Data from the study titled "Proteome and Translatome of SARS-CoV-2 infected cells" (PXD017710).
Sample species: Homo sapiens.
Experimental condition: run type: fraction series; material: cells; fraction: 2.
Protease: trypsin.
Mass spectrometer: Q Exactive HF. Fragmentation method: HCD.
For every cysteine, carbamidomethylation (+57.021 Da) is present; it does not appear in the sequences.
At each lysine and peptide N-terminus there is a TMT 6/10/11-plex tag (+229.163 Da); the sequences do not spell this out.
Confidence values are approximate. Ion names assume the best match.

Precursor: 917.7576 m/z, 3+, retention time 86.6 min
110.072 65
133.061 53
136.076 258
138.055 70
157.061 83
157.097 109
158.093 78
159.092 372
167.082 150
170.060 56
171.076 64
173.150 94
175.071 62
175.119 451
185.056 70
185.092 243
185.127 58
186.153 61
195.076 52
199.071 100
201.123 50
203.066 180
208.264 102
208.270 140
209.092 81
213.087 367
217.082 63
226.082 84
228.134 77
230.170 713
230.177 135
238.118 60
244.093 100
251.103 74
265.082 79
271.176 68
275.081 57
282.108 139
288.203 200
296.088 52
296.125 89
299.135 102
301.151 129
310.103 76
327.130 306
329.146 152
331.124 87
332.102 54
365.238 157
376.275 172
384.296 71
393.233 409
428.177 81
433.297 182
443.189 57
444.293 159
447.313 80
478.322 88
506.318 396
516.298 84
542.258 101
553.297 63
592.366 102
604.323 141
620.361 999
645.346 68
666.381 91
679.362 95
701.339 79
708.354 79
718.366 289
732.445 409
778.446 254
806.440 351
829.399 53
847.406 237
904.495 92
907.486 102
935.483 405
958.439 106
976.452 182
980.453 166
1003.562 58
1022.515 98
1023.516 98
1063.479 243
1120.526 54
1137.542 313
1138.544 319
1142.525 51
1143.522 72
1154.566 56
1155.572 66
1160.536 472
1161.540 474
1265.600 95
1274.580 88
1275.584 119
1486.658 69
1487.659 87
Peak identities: 175.12 [y_1 +R], 288.20 [y_2 +I], 444.29 [y_4 +GV], 604.32 [y_5 +C], 718.37 [y_6 +N], 847.41 [y_7 +E], 976.45 [y_8 +E], 1063.48 [y_9 +S], 1160.54 [y_10 +P], 1274.58 [y_11 +N], 1486.66 [y_13 +PD], 393.23 [b_1 +Y], 506.32 [b_2 +L], 620.36 [b_3 +N], 806.44 [b_4 +W], 935.48 [b_5 +E], 1022.52 [b_6 +S], 1137.54 [b_7 +D], 1265.60 [b_8 +Q], 158.09 [y_1-NH3], 271.18 [y_2-NH3], 701.34 [y_6-NH3], 829.40 [y_7-H2O], 958.44 [y_8-H2O], 1142.53 [y_10-H2O], 365.24 [a_1], 478.32 [a_2], 592.37 [a_3], 778.45 [a_4], 907.49 [a_5], 157.10 [int. GV], 167.08 [int. PS-H2O], 175.07 [int. SD-CO], 185.06 [int. SD-H2O], 185.09 [int. PS], 199.07 [int. ES-H2O], 203.07 [int. SD], 213.09 [int. PD], 217.08 [int. ES], 228.13 [int. LN], 244.09 [int. DQ], 275.08 [int. NC], 299.14 [int. NPS], 327.13 [int. PDN], 331.12 [int. SDQ], 332.10 [int. NCG], 428.18 [int. SDQP], 136.08 [Imm-Y], 159.09 [Imm-W], 230.17 [intact tag], 1023.52 [b_6 isotope], 1138.54 [b_7 isotope], 1161.54 [y_10 isotope], 1275.58 [y_11 isotope], 1487.66 [y_13 isotope]
Leading candidate: YLNWESDQPDNPSEENCGVIR, 0.99
Theoretical neutral mass: 2750.2445 Da
Matched intensity: 73%
Bond coverage: 18 of 20
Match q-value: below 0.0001
From protein: C-type mannose receptor 2 (MRC2, Q9UBG0)
Protein positions: 319-339
Observed mass: 2750.251 Da
Order not shown by the fragments: P9-D10, G18-V19
Probably co-isolated: TGGAYGEDLGADYNLSQVCDGK [z=3] - 376.28 [y_1], 433.30 [y_2], 516.30 [b_4], 679.36 [b_5], 708.35 [y_4], 980.45 [b_8]